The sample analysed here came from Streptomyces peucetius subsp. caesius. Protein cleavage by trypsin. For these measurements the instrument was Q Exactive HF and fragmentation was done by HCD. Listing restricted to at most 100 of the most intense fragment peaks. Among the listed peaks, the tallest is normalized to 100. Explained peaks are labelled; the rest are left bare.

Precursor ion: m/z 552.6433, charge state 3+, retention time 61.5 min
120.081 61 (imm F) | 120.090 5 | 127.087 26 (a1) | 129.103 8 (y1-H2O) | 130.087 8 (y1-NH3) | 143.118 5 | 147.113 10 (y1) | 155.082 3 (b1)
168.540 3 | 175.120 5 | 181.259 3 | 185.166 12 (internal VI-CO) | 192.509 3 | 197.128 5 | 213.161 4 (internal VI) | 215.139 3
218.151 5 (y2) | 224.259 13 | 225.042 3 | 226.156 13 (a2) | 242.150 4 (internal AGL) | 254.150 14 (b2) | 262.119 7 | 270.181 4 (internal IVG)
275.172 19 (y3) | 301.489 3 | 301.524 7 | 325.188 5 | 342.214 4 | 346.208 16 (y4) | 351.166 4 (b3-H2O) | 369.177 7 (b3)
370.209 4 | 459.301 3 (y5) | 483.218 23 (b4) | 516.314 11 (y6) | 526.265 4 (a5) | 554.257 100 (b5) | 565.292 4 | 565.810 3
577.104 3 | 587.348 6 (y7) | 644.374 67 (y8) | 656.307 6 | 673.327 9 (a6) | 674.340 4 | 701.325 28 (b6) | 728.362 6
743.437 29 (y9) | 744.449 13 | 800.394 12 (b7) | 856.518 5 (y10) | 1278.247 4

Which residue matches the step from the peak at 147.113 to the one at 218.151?
Between the peaks lies a gap of 71.038, matching alanine (A), for which the residue mass is 71.037.

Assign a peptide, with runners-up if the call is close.
[Carbamidomethyl]-PVDNAFVIVGAGLAGAK
Confidence: fairly high

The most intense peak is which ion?
The identity of the m/z 554.257 peak is b5: the first 5 residues (PVDNA), charge 1+.